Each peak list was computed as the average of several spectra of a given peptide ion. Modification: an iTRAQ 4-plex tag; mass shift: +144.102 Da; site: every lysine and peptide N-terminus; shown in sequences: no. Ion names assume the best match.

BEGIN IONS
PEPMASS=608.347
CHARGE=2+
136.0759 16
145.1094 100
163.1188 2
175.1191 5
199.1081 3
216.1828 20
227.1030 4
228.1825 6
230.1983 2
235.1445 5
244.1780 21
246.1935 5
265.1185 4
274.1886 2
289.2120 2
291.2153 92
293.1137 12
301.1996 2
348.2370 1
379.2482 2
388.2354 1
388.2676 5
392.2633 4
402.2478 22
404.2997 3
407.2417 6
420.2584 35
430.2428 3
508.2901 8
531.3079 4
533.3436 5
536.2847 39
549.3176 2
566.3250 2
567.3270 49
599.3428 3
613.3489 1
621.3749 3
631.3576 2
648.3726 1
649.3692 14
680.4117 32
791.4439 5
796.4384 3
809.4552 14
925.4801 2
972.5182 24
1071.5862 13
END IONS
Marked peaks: y1 +K 291.2153, y2 +E 420.2584, y3 +F 567.3270, y4 +L 680.4117, y5 +E 809.4552, y6 +Y 972.5182, b1 +V 244.1780, b2 +Y 407.2417, b3 +E 536.2847, b4 +L 649.3692, b5 +F 796.4384, b6 +E 925.4801, y1-NH3 274.1886, y2-H2O 402.2478, y3-H2O 549.3176, y5-H2O 791.4439, b4-H2O 631.3576, a1 216.1828, a2 379.2482, a3 508.2901, a4 621.3749, parent-H2O(2+) 599.3428, internal YE-CO 265.1185, internal YE 293.1137, imm(Y) 136.0759, cleaved tag 145.1094
Leading candidate: VYELFEK
ID confidence: confident
Calculated monoisotopic mass: 1214.6791 Da
Matched intensity: 87%
Bond coverage: 6 of 6

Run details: Taxon: Plasmodium falciparum. Fragmentation method: HCD.